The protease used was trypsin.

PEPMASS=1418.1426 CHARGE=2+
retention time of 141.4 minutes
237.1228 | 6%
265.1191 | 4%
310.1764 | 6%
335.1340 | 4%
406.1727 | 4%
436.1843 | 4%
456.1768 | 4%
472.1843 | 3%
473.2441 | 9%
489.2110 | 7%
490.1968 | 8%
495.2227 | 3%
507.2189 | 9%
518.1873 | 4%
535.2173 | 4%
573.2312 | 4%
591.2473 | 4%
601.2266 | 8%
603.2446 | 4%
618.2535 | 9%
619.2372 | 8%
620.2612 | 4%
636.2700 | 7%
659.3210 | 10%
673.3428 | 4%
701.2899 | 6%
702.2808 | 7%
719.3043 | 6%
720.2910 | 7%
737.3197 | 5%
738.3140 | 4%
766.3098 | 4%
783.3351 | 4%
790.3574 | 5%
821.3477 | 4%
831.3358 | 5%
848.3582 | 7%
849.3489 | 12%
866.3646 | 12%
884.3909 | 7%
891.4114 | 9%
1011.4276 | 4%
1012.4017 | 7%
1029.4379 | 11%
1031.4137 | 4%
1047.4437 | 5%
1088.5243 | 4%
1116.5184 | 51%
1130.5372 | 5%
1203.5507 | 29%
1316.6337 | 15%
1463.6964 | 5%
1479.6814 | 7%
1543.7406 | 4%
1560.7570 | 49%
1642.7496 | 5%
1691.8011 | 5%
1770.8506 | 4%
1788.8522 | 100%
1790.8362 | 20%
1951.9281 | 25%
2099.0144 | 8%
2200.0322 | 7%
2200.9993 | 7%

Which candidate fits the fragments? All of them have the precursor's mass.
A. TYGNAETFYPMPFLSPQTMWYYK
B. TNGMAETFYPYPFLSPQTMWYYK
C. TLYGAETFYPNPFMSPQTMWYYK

Option: A; peptide: TYGNAETFYPMPFLSPQTMWYYK. How many b and y ions match? 22 for A, 10 for B and 8 for C.

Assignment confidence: 0.99
Fragment matches:
237.1228: a2
265.1191: b2
310.1764: y2
335.1340: int(YGN)
406.1727: int(YGNA)
436.1843: b4
473.2441: y3
489.2110: b5-H2O
490.1968: b5-NH3
507.2189: b5
618.2535: b6-H2O
619.2372: b6-NH3
636.2700: b6
659.3210: y4
673.3428: int(PMPFLS)
719.3043: b7-H2O
720.2910: b7-NH3
737.3197: b7
790.3574: y5
866.3646: b8-H2O
884.3909: b8
891.4114: y6
1029.4379: b9-H2O
1047.4437: b9
1116.5184: y8
1203.5507: y9
1316.6337: y10
1463.6964: y11
1543.7406: y12-NH3
1560.7570: y12
1691.8011: y13
1770.8506: y14-H2O
1788.8522: y14
1951.9281: y15
2099.0144: y16
2200.0322: y17